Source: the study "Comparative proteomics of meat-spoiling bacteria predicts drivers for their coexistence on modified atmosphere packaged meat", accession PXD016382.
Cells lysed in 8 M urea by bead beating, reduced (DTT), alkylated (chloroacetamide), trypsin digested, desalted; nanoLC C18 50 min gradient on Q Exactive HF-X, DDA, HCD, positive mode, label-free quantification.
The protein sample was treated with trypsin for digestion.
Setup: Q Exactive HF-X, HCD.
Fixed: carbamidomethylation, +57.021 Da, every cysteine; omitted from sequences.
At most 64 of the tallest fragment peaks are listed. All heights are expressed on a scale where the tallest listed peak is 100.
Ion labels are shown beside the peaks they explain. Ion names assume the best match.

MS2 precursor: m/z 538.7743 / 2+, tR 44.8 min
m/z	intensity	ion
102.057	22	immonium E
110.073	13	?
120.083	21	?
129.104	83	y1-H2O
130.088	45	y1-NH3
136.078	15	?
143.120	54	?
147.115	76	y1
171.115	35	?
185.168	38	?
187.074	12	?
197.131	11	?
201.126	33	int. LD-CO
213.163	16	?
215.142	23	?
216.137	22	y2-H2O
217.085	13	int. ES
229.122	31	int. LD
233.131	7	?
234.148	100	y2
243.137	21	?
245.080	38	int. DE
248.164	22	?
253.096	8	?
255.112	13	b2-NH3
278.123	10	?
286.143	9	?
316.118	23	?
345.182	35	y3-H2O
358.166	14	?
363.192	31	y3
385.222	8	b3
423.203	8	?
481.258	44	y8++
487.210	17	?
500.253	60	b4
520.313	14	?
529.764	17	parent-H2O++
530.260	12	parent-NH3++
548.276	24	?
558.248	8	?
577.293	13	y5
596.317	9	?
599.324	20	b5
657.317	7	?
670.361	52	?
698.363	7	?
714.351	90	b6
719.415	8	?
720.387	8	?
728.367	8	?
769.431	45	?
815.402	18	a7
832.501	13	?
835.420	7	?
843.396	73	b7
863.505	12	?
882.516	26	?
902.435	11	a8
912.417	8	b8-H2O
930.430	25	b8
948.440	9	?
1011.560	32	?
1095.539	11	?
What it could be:
1) DRLDVDESK: 99%
Modified residues: none | Theoretical neutral mass: 1075.5146 Da | Precursor error: +18.1 ppm | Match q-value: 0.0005 | Neutral mass: 1075.534 Da | Termini: one end was not made by the enzyme | Stretches of unproven order: R2-L3